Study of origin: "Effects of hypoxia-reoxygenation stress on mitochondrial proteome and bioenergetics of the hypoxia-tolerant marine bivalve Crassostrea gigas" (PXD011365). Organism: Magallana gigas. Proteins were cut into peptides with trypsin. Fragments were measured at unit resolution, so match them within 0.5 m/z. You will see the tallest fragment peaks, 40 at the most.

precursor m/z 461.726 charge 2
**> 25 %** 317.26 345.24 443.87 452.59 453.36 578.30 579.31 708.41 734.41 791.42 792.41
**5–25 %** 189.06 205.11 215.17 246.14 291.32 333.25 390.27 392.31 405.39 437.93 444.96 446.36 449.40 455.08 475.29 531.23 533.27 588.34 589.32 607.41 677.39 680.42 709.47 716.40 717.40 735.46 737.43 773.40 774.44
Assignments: y3 at 291.32, y4 at 392.31, y5 at 578.30, y6 at 677.39, y7 at 734.41, y8 at 791.42, b2 at 189.06, b3 at 246.14, b4 at 345.24, b5 at 531.23, y7-H2O at 716.40, y8-H2O at 773.40, precursor-H2O++ at 452.59, y5 iso1 at 579.31, y7 iso1 at 735.46, y8 iso1 at 792.41
Top hit: MGGVWTSGK
Posterior probability: 0.99
Modified residues: none | Monoisotopic mass: 921.4378 Da | Share of listed intensity explained: 55% | Backbone bonds with an ion: 6 of 8 | Protein: Natterin-4 (CGI_10014616, K1P329) | Order not fixed by the main ion series: S7-K9